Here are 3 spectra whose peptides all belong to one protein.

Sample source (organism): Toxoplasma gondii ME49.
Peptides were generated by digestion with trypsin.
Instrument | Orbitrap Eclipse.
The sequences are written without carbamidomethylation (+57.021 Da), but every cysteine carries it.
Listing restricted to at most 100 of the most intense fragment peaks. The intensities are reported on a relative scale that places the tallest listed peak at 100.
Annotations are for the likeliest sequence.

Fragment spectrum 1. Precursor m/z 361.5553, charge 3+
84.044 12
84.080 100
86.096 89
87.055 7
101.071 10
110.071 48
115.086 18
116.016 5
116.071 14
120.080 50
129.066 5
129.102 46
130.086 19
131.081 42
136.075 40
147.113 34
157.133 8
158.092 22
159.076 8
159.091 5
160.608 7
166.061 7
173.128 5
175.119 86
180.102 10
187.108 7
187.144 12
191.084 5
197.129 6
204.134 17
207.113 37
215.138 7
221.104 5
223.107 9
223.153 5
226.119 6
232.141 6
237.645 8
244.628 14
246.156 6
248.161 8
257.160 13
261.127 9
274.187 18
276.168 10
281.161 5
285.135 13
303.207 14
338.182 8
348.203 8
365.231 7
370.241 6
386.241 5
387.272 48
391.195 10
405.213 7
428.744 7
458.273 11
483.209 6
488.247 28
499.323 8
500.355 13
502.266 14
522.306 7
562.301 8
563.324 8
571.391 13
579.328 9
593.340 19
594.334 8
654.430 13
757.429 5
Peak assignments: K-NH3 immonium = 84.080 | L/I immonium = 86.096 | y1 = 175.119 | H immonium = 110.071 | y3 = 387.272 | y1-NH3 = 158.092 | y2 = 274.187 | y5 = 571.391 | y6-CH4SO = 654.430 | y2-NH3 = 257.160 | y4 = 500.355 | b3-NH3 = 348.203 | b3 = 365.231 | y3-NH3 = 370.241
Assignment: KVHM[Oxidation]AIIVR, near certain, 99%

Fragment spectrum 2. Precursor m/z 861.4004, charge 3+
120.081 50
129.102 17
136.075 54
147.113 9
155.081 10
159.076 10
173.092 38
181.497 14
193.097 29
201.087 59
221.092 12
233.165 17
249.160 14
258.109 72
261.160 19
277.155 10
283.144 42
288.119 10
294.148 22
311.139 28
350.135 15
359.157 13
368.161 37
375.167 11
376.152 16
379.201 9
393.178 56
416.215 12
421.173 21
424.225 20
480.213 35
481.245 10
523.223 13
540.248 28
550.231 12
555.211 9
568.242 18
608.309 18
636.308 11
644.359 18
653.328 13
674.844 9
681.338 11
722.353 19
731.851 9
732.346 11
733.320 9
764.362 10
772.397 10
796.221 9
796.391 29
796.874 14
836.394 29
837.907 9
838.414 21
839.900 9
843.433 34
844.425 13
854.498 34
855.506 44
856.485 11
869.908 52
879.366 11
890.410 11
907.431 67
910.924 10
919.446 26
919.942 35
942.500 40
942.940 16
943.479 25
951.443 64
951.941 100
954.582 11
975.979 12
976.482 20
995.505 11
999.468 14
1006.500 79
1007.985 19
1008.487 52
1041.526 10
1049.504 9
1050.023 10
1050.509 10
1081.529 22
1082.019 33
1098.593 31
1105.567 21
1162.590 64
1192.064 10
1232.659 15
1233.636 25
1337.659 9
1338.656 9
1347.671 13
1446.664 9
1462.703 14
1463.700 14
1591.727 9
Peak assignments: y17²⁺ 13C = 951.941 | y9 = 1006.500 | b3 = 258.109 | y8 = 907.431 | y11 = 1162.590 | y17²⁺ = 951.443 | b2 = 201.087 | a4 = 393.178 | Y immonium = 136.075 | y16²⁺ = 869.908 | F immonium = 120.081 | YF-CO internal = 283.144 | y9-CH4SO = 942.500 | a2 = 173.092 | GYF internal = 368.161 | y4 = 480.213 | y17-CH4SO²⁺ 13C = 919.942 | y8-CH4SO = 843.433 | y11-CH4SO = 1098.593 | GY-CO internal = 193.097 | y7 = 836.394 | a5 = 540.248 | YF internal = 311.139 | y17-CH4SO²⁺ = 919.446 | y12 = 1233.636 | y2 = 294.148 | b4 = 421.173 | y10 = 1105.567 | YFI internal = 424.225 | y18-CH4SO²⁺ 13C = 976.482 | y18²⁺ = 1007.985 | FI internal = 261.160 | y6 = 722.353 | b5 = 568.242 | y5 = 608.309 | y1-H2O = 129.102 | FI-CO internal = 233.165 | EGY internal = 350.135 | y14 13C = 1463.700 | y14 = 1462.703 | y18-NH3²⁺ = 999.468 | IY-CO internal = 249.160 | y13 = 1347.671 | b5-H2O = 550.231 | y4-CH4SO = 416.215 | y18-CH4SO²⁺ = 975.979 | GY internal = 221.092 | y14²⁺ 13C = 732.346 | y8-NH3 = 890.410 | y7-CH4SO = 772.397 | GYFI internal = 481.245 | IY internal = 277.155 | YFED internal = 555.211 | y1 = 147.113 | y16-CH4SO²⁺ = 837.907 | y14²⁺ = 731.851 | y15 = 1591.727
Assignment: AEGYFIYFEDNAGVVANNKGEM[Oxidation]K, near certain, 99%

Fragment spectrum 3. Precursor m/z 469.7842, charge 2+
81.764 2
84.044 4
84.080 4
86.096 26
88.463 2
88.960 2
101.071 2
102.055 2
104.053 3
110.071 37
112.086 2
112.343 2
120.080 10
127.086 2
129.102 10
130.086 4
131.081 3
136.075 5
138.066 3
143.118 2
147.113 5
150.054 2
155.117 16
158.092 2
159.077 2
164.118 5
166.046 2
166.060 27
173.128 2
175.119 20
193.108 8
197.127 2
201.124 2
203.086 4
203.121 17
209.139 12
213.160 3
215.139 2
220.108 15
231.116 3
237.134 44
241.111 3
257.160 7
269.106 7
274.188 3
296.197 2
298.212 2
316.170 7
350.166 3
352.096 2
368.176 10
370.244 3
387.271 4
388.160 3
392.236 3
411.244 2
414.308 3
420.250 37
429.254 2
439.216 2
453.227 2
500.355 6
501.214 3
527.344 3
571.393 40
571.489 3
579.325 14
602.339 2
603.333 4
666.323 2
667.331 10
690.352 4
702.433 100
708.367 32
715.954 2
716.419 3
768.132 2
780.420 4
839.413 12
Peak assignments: y6 = 702.433 | b2 = 237.134 | y5 = 571.393 | H immonium = 110.071 | y7²⁺ = 420.250 | L/I immonium = 86.096 | y1 = 175.119 | b4²⁺ = 220.108 | a2 = 209.139 | b3 = 368.176 | HM internal = 269.106 | y2-NH3 = 257.160 | MAI internal = 316.170 | y4 = 500.355 | y3 = 387.271 | MA internal = 203.086 | M immonium = 104.053 | IV internal = 213.160 | y2 = 274.188 | y3-NH3 = 370.244 | b3-H2O = 350.166 | HM-CO internal = 241.111 | b4 = 439.216 | HMAI internal = 453.227 | y1-NH3 = 158.092 | MAII internal = 429.254 | R-NH3 immonium = 112.086 | AII internal = 298.212
Assignment: VHMAIIVR, near certain, 99%

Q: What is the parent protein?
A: Ribosomal protein RPL23 (RPL23, A0A125YJR7).

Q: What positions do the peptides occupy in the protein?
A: KVHMAIIVR (74-82), VHMAIIVR (75-82), AEGYFIYFEDNAGVVANNKGEMK (90-112).

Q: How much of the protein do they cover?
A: In residues: 32 of 139, or 23%.